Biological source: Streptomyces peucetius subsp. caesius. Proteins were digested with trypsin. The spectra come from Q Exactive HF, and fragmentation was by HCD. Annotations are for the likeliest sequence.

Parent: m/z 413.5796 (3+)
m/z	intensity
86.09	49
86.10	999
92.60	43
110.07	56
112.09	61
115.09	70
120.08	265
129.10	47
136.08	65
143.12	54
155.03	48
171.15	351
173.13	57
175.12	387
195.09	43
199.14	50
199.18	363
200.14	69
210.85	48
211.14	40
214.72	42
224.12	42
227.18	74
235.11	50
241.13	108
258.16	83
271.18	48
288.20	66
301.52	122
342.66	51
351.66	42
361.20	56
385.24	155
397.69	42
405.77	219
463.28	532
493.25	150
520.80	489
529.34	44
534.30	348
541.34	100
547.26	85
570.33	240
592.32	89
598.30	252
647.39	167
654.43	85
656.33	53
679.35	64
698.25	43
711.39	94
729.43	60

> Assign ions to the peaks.
175.12: y1 +R
288.20: y2 +L
541.34: y5 +GVP
271.18: y5++
654.43: y6 +L
405.77: y7++ +R
463.28: y8++ +D
520.80: y9++ +D
570.33: y10++ +V
199.14: b2 +VV
171.15: a2
211.14: int(PL)
86.10: imm(L/I)
112.09: imm(R-NH3)

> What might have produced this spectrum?
VVDDRLGVPLR (99%)

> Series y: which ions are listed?
y1, y2, y5, y6, y7, y8, y9 and y10.

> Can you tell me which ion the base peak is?
That peak, m/z 86.10, is imm(L/I): the immonium ion of leucine or isoleucine.

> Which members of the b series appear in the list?
b2.

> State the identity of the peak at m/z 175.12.
The ion y1 accounts for m/z 175.12: the last residue (R), charge 1+.